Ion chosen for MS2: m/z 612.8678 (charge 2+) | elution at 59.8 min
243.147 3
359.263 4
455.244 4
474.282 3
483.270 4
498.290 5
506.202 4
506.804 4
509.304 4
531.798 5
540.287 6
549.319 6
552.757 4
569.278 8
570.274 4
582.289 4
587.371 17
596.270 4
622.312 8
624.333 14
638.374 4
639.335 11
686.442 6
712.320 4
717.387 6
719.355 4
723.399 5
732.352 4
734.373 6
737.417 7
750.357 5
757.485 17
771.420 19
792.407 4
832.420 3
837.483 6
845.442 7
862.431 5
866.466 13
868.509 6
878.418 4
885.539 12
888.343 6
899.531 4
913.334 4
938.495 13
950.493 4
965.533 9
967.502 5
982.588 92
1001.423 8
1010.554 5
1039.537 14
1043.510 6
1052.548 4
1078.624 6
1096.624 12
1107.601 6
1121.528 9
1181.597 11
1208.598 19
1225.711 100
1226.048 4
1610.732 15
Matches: {"KNPQAVLDVLK": "confident"}
Modifications: none | Theoretical neutral mass: 1223.7238 Da | Share of listed intensity explained: 36% | Bond coverage: 10 of 10 | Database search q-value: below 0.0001
Fragment annotation:
243.147 3 b2
359.263 4 y3
455.244 4 none
474.282 3 y4
483.270 4 b9++
498.290 5 none
506.202 4 none
506.804 4 none
509.304 4 internal PQAVL
531.798 5 none
540.287 6 none
549.319 6 none
552.757 4 none
569.278 8 none
570.274 4 none
582.289 4 none
587.371 17 y5
596.270 4 none
622.312 8 none
624.333 14 internal PQAVLD
638.374 4 b6
639.335 11 none
686.442 6 y6
712.320 4 none
717.387 6 none
719.355 4 none
723.399 5 none
732.352 4 none
734.373 6 none
737.417 7 none
750.357 5 none
757.485 17 y7
771.420 19 none
792.407 4 none
832.420 3 none
837.483 6 none
845.442 7 none
862.431 5 none
866.466 13 b8
868.509 6 y8-NH3
878.418 4 none
885.539 12 y8
888.343 6 none
899.531 4 none
913.334 4 none
938.495 13 none
950.493 4 none
965.533 9 b9
967.502 5 none
982.588 92 y9
1001.423 8 none
1010.554 5 none
1039.537 14 none
1043.510 6 none
1052.548 4 none
1078.624 6 b10
1096.624 12 y10
1107.601 6 none
1121.528 9 none
1181.597 11 none
1208.598 19 none
1225.711 100 none
1226.048 4 none
1610.732 15 none

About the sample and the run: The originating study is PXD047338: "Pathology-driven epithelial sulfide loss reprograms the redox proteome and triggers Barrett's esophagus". Sample: Homo sapiens. The study examines protein persulfidation and total proteome changes in esophageal epithelium across healthy squamous, reflux-exposed (GERD) and metaplastic (Barrett's esophagus) tissue from patients. Experimental models altering hydrogen sulfide levels are also used. Peptides were generated by digestion with trypsin. Data were collected on timsTOF Pro 2.